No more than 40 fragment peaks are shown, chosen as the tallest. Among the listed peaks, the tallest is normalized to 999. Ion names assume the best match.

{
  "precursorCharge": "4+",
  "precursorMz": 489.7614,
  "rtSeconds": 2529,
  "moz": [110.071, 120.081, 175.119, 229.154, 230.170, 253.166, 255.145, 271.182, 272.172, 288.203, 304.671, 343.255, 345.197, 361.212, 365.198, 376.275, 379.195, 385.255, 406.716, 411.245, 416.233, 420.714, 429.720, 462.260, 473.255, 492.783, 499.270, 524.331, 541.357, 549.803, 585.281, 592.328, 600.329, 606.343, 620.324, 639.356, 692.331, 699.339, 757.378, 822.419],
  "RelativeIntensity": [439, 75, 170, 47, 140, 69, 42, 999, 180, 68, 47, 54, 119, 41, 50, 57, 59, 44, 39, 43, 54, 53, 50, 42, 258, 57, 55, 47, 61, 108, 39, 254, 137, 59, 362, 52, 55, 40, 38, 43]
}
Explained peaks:
* 175.12 = y1
* 272.17 = y2
* 541.36 = y4
* 271.18 = y4 2+
* 492.78 = y9 2+
* 549.80 = y10 2+
* 600.33 = y11 2+
* 345.20 = b1
* 416.23 = b2
* 473.26 = b3
* 620.32 = b4
* 757.38 = b5
* 379.20 = b5 2+
* 429.72 = b6 2+
* 255.15 = y2-NH3
* 411.25 = y3-NH3
* 524.33 = y4-NH3
* 639.36 = y5-NH3
* 420.71 = b6-H2O 2+
* 585.28 = b10-H2O 2+
* 699.34 = b12-H2O 2+
* 592.33 = a4
* 110.07 = imm. H
* 120.08 = imm. F
* 230.17 = whole tag
Putative peptide: [TMT6plex]-DAGFHTNGTGLDLRPR [firm]
Mods: a TMT 6/10/11-plex tag on the N-terminus
Explained intensity: 83%
Backbone bonds with an ion: 10 of 15
Precursor neutral mass: 1955.016 Da
Residues whose order the peaks leave open: G8-D12, L13-R14

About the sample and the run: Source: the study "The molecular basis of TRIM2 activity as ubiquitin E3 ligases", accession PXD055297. The study's record names Homo sapiens and Mus musculus. Experimental condition: method: TMT isobaric labelling, high pH reversed-phase fractionation, nanoLC-MS/MS DDA; fraction: fraction 10. Proteolytic enzyme: trypsin. Fragmentation type: HCD.